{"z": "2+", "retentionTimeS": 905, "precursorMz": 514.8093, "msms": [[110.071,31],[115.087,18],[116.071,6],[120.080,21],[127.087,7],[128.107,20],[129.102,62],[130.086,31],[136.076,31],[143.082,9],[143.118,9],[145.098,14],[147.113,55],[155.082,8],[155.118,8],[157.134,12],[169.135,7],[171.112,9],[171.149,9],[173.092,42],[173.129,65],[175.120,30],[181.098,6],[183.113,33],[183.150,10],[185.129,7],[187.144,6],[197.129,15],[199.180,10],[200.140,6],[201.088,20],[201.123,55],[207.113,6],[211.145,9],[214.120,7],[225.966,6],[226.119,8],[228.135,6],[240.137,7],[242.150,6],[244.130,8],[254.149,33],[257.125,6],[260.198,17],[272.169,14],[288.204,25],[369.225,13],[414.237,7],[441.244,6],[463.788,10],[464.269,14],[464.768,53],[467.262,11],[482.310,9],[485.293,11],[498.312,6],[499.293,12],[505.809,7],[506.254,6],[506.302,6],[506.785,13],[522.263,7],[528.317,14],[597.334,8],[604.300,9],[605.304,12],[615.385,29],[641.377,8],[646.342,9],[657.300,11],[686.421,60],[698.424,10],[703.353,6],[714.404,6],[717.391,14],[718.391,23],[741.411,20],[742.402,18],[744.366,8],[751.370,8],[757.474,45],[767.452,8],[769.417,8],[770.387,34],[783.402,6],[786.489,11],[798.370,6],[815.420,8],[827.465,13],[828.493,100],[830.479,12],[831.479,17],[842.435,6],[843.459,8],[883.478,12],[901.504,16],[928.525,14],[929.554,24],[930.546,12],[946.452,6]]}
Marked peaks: 147.113 [y1], 260.198 [y2], 615.385 [y5], 686.421 [y6], 828.493 [y8], 929.554 [y9], 201.123 [b2], 414.237 [b5], 769.417 [b8], 129.102 [y1-H2O], 130.086 [y1-NH3], 499.293 [y4-NH3], 183.113 [b2-H2O], 254.149 [b3-H2O], 173.129 [a2], 505.809 [prec-H2O(2+)], 506.302 [prec-NH3(2+)], 214.120 [int(AAA)], 226.119 [int(TAA-H2O)], 242.150 [int(AAV)], 244.130 [int(TAA)]
Proposed sequence: VTAAAVQQLK
Posterior probability: 0.99
Theoretical neutral mass: 1027.6026 Da
Precursor mass error: +1.4 ppm
Cleavages seen: 6 of 9
Precursor neutral mass: 1027.604 Da

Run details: In terms of species, the sample is from Scophthalmus maximus. Peptides were produced with trypsin as the protease. Instrument: Q Exactive HF (fragmentation by HCD).